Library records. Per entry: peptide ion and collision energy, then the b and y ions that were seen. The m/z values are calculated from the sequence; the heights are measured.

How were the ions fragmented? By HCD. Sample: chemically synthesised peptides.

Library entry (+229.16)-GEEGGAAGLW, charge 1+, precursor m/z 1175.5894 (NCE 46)
[205.0972:700] = y1;[287.1917:6499] = b1;[416.2343:8301] = b2
[517.2769:6201] = y5;[545.2769:5801] = b3;[574.2984:1400] = y6
[602.2983:7100] = b4;[631.3198:5200] = y7;[659.3198:10000] = b5
[730.3569:3601] = b6;[801.3940:1100] = b7

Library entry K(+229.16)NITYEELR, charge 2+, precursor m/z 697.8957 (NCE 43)
[175.1190:10000] = y1;[288.2030:9399] = y2;[343.7236:1200] = b4^2
[417.2456:2700] = y3;[472.3081:6499] = b2;[489.7765:200] = b6^2
[546.2882:400] = y4;[585.3922:3201] = b3;[686.4398:3201] = b4
[709.3515:700] = y5;[810.3992:600] = y6;[849.5032:1100] = b5
[923.4833:800] = y7;[978.5458:1200] = b6;[1037.5262:400] = y8
[1107.5884:700] = b7

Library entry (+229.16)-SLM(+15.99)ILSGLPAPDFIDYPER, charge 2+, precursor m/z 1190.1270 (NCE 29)
[175.1190:975] = y1;[317.2022:975] = b1;[401.2143:1464] = y3
[430.2863:1219] = b2;[564.2776:10000] = y4;[577.3217:1219] = b3
[679.3046:488] = y5;[690.4058:1464] = b4;[792.3887:244] = y6
[803.4898:2195] = b5;[890.5219:1219] = b6;[939.4570:3901] = y7
[947.5433:1708] = b7;[1060.6274:5366] = b8;[1151.5367:1708] = y9
[1222.5739:244] = y10;[1228.7173:1219] = b10;[1319.6266:8779] = y11
[1432.7107:732] = y12;[1440.7970:975] = b12;[1489.7322:1951] = y13
[1576.7642:2683] = y14;[1689.8483:1708] = y15;[1802.9324:732] = y16
[1815.9764:1464] = b15

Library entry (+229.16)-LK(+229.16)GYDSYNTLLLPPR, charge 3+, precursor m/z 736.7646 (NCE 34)
[175.1190:1400] = y1;[272.1717:500] = y2;[343.2543:900] = b1
[350.7597:700] = b2^2;[369.2245:5098] = y3;[379.2704:600] = b3^2
[460.8021:900] = b4^2;[482.3085:2100] = y4;[518.3156:10000] = b5^2
[561.8316:1700] = b6^2;[595.3926:2100] = y5;[643.3633:2000] = b7^2
[700.3847:3899] = b8^2;[708.4767:1300] = y6;[750.9086:4900] = b9^2
[807.4506:3101] = b10^2;[809.5244:800] = y7;[863.9926:1899] = b11^2
[920.5347:600] = b12^2;[923.5673:1000] = y8;[933.5198:500] = y14^2
[1017.5874:500] = b14^2;[1035.6239:200] = b5;[1086.6306:300] = y9
[1122.6559:200] = b6;[1173.6626:1400] = y10;[1288.6896:200] = y11
[1508.7744:200] = y13

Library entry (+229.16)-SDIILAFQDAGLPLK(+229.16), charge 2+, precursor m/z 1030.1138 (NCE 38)
[317.2022:600] = b1;[376.2757:4099] = y1;[432.2292:7900] = b2
[489.3598:500] = y2;[545.3132:5298] = b3;[586.4125:10000] = y3
[658.3973:5200] = b4;[699.4966:700] = y4;[756.5181:1000] = y5
[771.4814:3899] = b5;[827.5552:1500] = y6;[842.5185:3000] = b6
[942.5822:500] = y7;[989.5869:800] = b7;[1070.6407:400] = y8
[1117.6455:300] = b8;[1217.7091:500] = y9;[1232.6724:900] = b9
[1288.7462:500] = y10;[1303.7096:300] = b10;[1360.7310:600] = b11
[1401.8303:300] = y11;[1473.8151:300] = b12

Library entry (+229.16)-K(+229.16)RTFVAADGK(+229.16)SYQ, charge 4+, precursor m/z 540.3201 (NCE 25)
[147.0764:2800] = y1;[310.1397:1000] = y2;[397.1718:300] = y3
[411.6008:400] = b7^3;[449.9431:1000] = b8^3;[463.7427:200] = y6^2
[468.9503:100] = b9^3;[588.0363:3201] = b10^3;[616.8976:300] = b7^2
[617.0469:6099] = b11^3;[657.8482:200] = y10^2;[671.4014:10000] = b12^3
[674.4111:500] = b8^2;[754.4297:100] = y4;[811.4511:300] = y5

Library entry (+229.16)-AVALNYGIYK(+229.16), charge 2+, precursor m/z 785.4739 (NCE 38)
[301.2073:10000] = b1;[376.2757:6201] = y1;[400.2757:7402] = b2
[471.3128:8198] = b3;[539.3391:5200] = y2;[584.3969:3401] = b4
[652.4232:1000] = y3;[698.4398:3301] = b5;[709.4446:2800] = y4
[861.5032:900] = b6;[872.5079:1600] = y5;[918.5247:1801] = b7
[986.5508:1500] = y6;[1031.6086:800] = b8;[1099.6349:700] = y7
[1170.6720:800] = y8;[1194.6720:300] = b9;[1269.7405:400] = y9

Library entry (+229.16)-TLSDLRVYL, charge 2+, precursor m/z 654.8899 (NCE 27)
[295.1652:400] = y2;[331.2179:400] = b1;[444.3019:200] = b2
[458.2767:800] = b6^2;[507.8109:500] = b7^2;[550.3348:200] = y4
[589.3425:1000] = b8^2;[646.3609:10000] = b4;[663.4188:9399] = y5
[865.4778:100] = y7;[978.5618:200] = y8

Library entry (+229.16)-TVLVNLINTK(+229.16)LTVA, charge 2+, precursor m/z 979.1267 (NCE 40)
[331.2179:8101] = b1;[430.2863:9902] = b2;[543.3704:10000] = b3
[642.4388:4800] = b4;[756.4817:5898] = b5;[760.5130:1500] = y5
[778.0028:2300] = b10^2;[834.5449:1000] = b11^2;[861.5607:900] = y6
[869.5658:4299] = b6;[885.0687:700] = b12^2;[975.6036:1700] = y7
[982.6498:1700] = b7;[1088.6876:600] = y8;[1096.6927:700] = b8
[1197.7405:600] = b9;[1315.8147:700] = y10

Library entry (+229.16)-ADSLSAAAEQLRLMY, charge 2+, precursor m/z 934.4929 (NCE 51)
[182.0812:300] = y1;[301.2073:3201] = b1;[313.1216:400] = y2
[416.2343:10000] = b2;[426.2057:100] = y3;[503.2663:4900] = b3
[582.3068:300] = y4;[583.3054:100] = y10^2;[616.3503:2300] = b4
[695.3909:200] = y5;[703.3824:3101] = b5;[774.4195:2500] = b6
[823.4495:200] = y6;[845.4566:1600] = b7;[916.4937:600] = b8
[1045.5364:200] = b9

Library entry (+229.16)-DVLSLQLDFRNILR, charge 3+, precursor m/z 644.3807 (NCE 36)
[175.1190:1238] = y1;[288.2030:95] = y2;[345.1971:286] = b1
[401.2871:63] = y3;[409.7534:3174] = y6^2;[444.2656:413] = b2
[467.2669:63] = y7^2;[515.3300:222] = y4;[557.3496:540] = b3
[644.3802:10000] = b4;[687.8962:127] = y11^2;[708.9061:63] = b10^2
[744.4383:159] = y12^2;[757.4657:444] = b5;[765.9275:349] = b11^2
[793.9725:349] = y13^2;[818.4995:159] = y6;[822.4695:381] = b12^2
[879.0116:476] = b13^2;[885.5243:317] = b6;[998.6083:95] = b7
[1046.6106:95] = y8;[1113.6353:762] = b8